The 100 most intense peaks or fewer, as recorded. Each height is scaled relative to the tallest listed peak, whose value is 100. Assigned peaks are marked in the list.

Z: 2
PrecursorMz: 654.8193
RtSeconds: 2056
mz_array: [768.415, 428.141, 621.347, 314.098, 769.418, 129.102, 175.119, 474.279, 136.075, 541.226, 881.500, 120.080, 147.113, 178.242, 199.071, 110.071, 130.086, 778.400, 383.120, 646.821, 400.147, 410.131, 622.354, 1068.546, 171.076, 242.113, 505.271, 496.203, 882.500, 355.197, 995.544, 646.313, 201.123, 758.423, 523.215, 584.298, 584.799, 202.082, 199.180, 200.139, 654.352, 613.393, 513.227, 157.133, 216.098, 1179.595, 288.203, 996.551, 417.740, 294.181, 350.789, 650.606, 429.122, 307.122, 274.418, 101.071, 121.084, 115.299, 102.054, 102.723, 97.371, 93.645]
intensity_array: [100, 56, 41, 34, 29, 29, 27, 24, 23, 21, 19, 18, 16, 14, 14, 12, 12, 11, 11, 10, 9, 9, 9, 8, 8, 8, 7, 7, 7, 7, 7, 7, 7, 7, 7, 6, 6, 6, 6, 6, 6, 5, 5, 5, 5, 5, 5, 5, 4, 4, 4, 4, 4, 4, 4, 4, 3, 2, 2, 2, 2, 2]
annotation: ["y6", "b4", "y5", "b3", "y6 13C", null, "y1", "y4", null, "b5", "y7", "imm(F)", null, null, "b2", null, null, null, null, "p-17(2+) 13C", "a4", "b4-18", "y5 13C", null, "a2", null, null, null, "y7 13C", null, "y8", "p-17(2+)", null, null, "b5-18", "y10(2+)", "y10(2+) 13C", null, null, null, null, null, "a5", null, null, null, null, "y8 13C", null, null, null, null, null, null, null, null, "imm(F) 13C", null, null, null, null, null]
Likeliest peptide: (+26)-DGDNIFFGNKR (90%)
Modified residues: an acetaldehyde adduct on the N-terminus
Share of listed intensity explained: 64%
From protein: Uncharacterized protein (CTI18_03575, A0A2G8IAC2)

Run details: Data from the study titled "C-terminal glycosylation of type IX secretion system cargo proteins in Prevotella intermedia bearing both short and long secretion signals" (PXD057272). Sample: Prevotella intermedia ATCC 25611 = DSM 20706. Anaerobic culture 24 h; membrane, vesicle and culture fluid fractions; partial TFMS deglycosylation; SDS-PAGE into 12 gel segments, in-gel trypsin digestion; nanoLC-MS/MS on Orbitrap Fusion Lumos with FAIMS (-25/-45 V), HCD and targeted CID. The sample: strain: ATCC 25611; medium: brain-heart infusion and tryptic soy broth with hemin, vitamin K and cysteine; time: 24 h growth. Proteins were cut into peptides with trypsin. Run on Orbitrap Fusion Lumos.